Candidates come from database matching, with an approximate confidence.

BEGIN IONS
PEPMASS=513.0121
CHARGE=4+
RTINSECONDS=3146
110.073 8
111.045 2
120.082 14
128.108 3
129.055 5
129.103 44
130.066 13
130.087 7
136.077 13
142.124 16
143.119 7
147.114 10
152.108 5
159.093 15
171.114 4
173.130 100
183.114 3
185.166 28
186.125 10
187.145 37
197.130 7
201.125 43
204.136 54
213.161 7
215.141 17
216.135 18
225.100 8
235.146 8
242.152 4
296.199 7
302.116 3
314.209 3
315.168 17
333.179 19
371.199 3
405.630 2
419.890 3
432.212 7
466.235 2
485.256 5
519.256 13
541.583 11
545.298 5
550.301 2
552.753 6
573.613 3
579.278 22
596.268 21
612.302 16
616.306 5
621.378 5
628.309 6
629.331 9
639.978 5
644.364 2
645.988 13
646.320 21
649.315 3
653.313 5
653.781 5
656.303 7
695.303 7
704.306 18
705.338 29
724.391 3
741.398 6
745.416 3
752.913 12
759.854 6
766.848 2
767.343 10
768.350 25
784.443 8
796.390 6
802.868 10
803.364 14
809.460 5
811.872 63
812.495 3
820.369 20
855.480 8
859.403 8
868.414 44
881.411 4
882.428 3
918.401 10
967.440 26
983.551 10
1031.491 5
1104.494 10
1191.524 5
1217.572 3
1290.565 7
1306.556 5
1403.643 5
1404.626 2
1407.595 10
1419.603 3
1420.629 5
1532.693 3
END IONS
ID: ITVISKTDSHFDWWEGK (very strong)
Precursor neutral mass: 2048.019 Da
Order not fixed by the main ion series: none
Fragment ions: 173.130 (int. TV-28); 811.872 (y13^2); 204.136 (y2); 129.103 (y1-18); 868.414 (y14^2); 201.125 (int. TV); 187.145 (a2); 705.338 (y5); 185.166 (int. VI-28); 967.440 (y7); 768.350 (y12^2); 579.278 (y14^3); 596.268 (y9^2); 646.320 (y16^3+i); 820.369 (y6); 333.179 (y3); 216.135 (int. SK); 704.306 (y11^2); 215.141 (b2); 315.168 (y3-18); 612.302 (y15^3); 159.093 (immonium W); 120.082 (immonium F); 803.364 (y13-17^2); 519.256 (y4); 645.988 (y16^3); 541.583 (y13^3); 802.868 (y13-18^2); 1407.595 (y11); 147.114 (y1); 1104.494 (y8); 186.125 (y2-18); 110.073 (immonium H); 225.100 (int. SH); 859.403 (y14-18^2); 296.199 (b3-18); 432.212 (int. SKTD); 197.130 (b2-18); 695.303 (y11-18^2); 130.087 (y1-17); 213.161 (int. VI); 552.753 (y8^2); 653.781 (y10^2); 1306.556 (y10); 1191.524 (y9); 314.209 (b3); 302.116 (int. DW); 183.114 (int. TV-18)

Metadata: Sample origin: Homo sapiens. The sample was digested using trypsin. The fragmentation method was HCD.